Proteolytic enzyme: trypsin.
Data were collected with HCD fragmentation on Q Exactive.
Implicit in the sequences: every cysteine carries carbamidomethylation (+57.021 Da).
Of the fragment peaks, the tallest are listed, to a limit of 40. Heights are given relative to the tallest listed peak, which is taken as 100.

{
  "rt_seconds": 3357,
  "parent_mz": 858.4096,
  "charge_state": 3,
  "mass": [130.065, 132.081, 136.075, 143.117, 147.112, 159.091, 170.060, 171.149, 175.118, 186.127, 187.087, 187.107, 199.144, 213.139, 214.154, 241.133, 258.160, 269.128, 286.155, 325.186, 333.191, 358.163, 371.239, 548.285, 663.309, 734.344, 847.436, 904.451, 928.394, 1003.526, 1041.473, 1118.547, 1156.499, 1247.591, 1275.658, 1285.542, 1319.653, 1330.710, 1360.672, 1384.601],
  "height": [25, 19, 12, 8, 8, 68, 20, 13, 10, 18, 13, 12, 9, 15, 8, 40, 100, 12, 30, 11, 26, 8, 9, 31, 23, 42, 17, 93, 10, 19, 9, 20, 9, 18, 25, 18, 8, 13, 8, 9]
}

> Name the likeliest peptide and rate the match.
WVEGNQHTNFLEDVGLADSQWK
Posterior probability: 0.99

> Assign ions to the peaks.
147.112 (y1), 333.191 (y2), 548.285 (y4), 663.309 (y5), 734.344 (y6), 847.436 (y7), 904.451 (y8), 1003.526 (y9), 1118.547 (y10), 1247.591 (y11), 1360.672 (y12), 286.155 (b2), 258.160 (a2), 358.163 (internal LED), 159.091 (imm. W)

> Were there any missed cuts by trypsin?
No missed sites.

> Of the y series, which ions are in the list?
y1, y2, y4, y5, y6, y7, y8, y9, y10, y11 and y12.